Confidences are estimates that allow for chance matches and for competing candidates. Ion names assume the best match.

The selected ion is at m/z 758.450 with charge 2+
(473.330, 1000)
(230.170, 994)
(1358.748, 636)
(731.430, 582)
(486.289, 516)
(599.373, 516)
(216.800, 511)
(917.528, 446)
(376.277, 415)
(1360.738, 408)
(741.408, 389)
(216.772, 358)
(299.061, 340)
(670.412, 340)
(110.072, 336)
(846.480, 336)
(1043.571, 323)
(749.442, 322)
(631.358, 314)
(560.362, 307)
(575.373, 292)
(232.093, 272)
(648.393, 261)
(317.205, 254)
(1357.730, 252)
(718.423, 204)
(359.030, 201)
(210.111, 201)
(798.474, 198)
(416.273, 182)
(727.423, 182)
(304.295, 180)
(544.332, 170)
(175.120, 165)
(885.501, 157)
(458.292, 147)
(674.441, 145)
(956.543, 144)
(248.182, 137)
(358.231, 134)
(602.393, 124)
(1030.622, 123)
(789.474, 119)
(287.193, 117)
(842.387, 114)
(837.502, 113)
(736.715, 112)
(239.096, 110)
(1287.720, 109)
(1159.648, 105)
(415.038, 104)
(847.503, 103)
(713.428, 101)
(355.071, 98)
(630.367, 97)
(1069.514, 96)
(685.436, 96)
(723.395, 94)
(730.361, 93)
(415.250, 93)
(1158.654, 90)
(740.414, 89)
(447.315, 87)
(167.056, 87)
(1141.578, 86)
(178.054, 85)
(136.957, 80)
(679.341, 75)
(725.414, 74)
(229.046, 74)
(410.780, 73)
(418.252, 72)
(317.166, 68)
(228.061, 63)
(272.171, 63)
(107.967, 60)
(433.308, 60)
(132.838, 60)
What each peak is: [(376.277, "y1"), (473.330, "y2"), (560.362, "y3"), (718.423, "y5"), (789.474, "y6"), (846.480, "y7"), (917.528, "y8"), (1030.622, "y9"), (287.193, "b1"), (358.231, "b2"), (415.250, "b3"), (486.289, "b4"), (599.373, "b5"), (670.412, "b6"), (727.423, "b7"), (798.474, "b8"), (885.501, "b9"), (956.543, "b10"), (1043.571, "b11"), (458.292, "a4"), (749.442, "prec-18^2+"), (230.170, "whole tag")]
Rank 1: (tmt)-GAGAIAGASASPK(tmt), 0.99
PTMs: a TMT 6/10/11-plex tag on the N-terminus and a TMT 6/10/11-plex tag on K13
Molecular formula: C60[13C]8H116N16[15N]2O20
Theoretical neutral mass: 1514.8822 Da
Matched intensity: 43%
Protein's organism: Rattus norvegicus
Residues the ladder does not order: none
Probably mixed in: (tmt)-STC(cam)TYVGAAK(tmt), 2+, precursor 758.42. Ions: b2 418.252, y2 447.315, y4 575.373, y5 674.441, y6 837.502, b8 1069.514

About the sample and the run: Species: Rattus norvegicus. Experimental condition: material: adenohypophysis; multiplexed conditions: negative control and GnRH (gonadorelin) treated. Protease: trypsin. Measured on Q Exactive HF (HCD).